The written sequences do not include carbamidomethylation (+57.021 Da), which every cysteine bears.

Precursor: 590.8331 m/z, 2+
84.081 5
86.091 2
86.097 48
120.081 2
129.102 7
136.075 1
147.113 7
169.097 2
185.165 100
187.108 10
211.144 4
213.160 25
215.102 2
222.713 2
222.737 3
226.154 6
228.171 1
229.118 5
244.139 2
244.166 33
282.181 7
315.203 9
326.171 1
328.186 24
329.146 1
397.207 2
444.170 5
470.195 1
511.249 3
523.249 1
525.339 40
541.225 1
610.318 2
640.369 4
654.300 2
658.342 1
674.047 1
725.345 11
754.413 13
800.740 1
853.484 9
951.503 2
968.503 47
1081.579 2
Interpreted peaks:
- y1, 147.113
- y2, 244.166
- y3, 315.203
- y5, 525.339
- y6, 640.369
- y7, 754.413
- y8, 853.484
- y9, 968.503
- y10, 1081.579
- b2, 213.160
- b3, 328.186
- y1-H2O, 129.102
- y2-H2O, 226.154
- a2, 185.165
- int. AP, 169.097
- int. DV-CO, 187.108
- int. PL, 211.144
- int. DV, 215.102
- int. ID, 229.118
- int. PLA, 282.181
- int. DPL, 326.171
- int. DVN, 329.146
- int. DPLA, 397.207
- int. DVND, 444.170
- K-NH3 immonium, 84.081
- L/I immonium, 86.097
Assignment: VIDVNDPLAPK, firm, 99%
Mass error: +1.4 ppm
Backbone bonds with an ion: 9 of 10
Source protein: Inorganic pyrophosphatase (BJF96_g1998, A0A2J8CCJ2)
Location: 160-170
Taxon: Verticillium dahliae
Order not fixed by the main ion series: P7-L8

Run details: The sample was sourced from Verticillium dahliae JR2. Sample details: strain: JR2; material: mycelium; medium: simulated xylem medium; time: 2 days; extract: GFP pull-down eluate. Enzyme: trypsin. The peptides were measured on Q Exactive HF. Fragments with a clear isotope pattern were recalculated as singly charged ions.